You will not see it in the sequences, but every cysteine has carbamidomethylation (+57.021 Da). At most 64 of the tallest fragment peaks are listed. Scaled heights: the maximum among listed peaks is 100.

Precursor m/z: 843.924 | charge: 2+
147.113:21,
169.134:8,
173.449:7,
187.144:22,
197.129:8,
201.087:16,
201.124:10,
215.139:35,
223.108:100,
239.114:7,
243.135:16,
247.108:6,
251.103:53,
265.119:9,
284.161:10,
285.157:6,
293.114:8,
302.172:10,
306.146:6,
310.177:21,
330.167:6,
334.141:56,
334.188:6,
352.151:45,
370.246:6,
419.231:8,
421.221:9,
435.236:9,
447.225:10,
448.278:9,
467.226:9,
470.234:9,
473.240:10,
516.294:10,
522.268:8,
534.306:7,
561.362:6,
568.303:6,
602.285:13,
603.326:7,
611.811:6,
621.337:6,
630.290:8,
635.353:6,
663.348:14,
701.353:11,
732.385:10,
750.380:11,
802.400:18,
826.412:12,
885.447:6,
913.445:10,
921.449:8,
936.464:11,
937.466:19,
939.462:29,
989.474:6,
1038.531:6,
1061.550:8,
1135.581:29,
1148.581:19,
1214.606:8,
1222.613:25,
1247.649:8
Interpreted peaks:
mz,ion
147.11,y(1)+ +K
310.18,y(2)+ +Y
473.24,y(3)+ +Y
602.29,y(4)+ +E
701.35,y(5)+ +V
802.40,y(6)+ +T
939.46,y(7)+ +H
470.23,y(7)++
1038.53,y(8)+ +V
1135.58,y(9)+ +P
1222.61,y(10)+ +S
611.81,y(10)++
251.10,b(2)+ +SY
352.15,b(3)+ +T
885.45,b(8)+
1214.61,b(11)+ +TVE
921.45,y(7)-H2O+
334.14,b(3)-H2O+
447.23,b(4)-H2O+
223.11,a(2)+
169.13,internal-PV-CO
187.14,internal-TI-CO
197.13,internal-PV
201.12,internal-IS
215.14,internal-TI
239.11,internal-HT
247.11,internal-YT-H2O
265.12,internal-YT
284.16,internal-SPV
293.11,internal-EY
302.17,internal-TIS
330.17,internal-TVE
334.19,internal-PVH
421.22,internal-SPVH
435.24,internal-PVHT
467.23,internal-HTVE
534.31,internal-PVHTV
663.35,internal-PVHTVE
Interpretation: SYTISPVHTVEYYK (prob. 99%)
Modified residues: none
Elemental formula: C79H115N17O24
Theoretical neutral mass: 1685.8301 Da
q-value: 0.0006
Source protein: HMGL-like protein (oadA, D5RB19)
Residues whose order the peaks leave open: S1-Y2

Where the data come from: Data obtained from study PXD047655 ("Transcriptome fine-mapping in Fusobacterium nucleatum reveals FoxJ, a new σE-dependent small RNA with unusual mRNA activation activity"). The analysed material came from Fusobacterium nucleatum subsp. nucleatum ATCC 23726. Recorded for this sample: strain: ATCC 23726; material: cells; genome: NZ_CP028109.1. Proteins were subjected to digestion with trypsin. The instrument was Orbitrap Fusion, and the fragmentation method was HCD.